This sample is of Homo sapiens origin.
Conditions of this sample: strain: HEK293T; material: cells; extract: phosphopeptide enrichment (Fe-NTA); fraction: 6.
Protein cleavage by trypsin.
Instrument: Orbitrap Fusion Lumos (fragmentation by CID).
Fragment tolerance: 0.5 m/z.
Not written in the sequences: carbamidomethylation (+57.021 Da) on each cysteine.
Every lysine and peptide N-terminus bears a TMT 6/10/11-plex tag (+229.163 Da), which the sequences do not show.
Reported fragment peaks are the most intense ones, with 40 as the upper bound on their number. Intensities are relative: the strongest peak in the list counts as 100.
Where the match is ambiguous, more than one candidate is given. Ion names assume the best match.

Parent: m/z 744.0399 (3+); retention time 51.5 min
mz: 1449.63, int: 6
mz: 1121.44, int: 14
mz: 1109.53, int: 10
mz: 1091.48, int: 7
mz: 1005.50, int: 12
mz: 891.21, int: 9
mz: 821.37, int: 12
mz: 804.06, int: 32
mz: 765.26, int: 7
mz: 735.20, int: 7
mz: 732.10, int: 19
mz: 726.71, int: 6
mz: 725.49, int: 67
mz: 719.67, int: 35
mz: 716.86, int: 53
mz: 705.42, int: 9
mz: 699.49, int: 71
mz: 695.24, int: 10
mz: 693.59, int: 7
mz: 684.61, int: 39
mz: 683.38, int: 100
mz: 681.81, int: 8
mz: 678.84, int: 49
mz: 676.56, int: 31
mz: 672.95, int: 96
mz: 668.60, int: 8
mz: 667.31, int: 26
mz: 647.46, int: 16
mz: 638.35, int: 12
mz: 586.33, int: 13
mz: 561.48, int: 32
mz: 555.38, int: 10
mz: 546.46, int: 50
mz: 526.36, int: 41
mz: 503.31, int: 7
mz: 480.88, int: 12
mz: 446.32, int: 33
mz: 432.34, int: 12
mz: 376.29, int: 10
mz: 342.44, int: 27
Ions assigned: {"y4": 683.38, "b12-98(2+)": 725.49, "b8-18(2+)": 546.46, "b3-98": 526.36, "b6(2+)": 446.32, "y13(2+)": 804.06, "y8(2+)": 561.48, "y4(2+)": 342.44, "b10(2+)": 647.46, "y8": 1121.44, "y3": 586.33, "b7-18(2+)": 480.88, "b10-18(2+)": 638.35, "b8": 1109.53, "y1": 376.29, "b8(2+)": 555.38, "b6": 891.21, "b11-18(2+)": 681.81, "b8-18": 1091.48, "b12-18(2+)": 765.26, "b12-98": 1449.63}
Putative peptide: RAS(ph)PGLSMPSSS(ph)PPIK (confidence 65%); alternatively RAS(ph)PGLSMPSS(ph)SPPIK (confidence 20%); alternatively RAS(ph)PGLSMPS(ph)SSPPIK (confidence 5%); alternatively RAS(ph)PGLS(ph)MPSSSPPIK (confidence 5%)
From protein: Krueppel-like factor 3 (KLF3, P57682)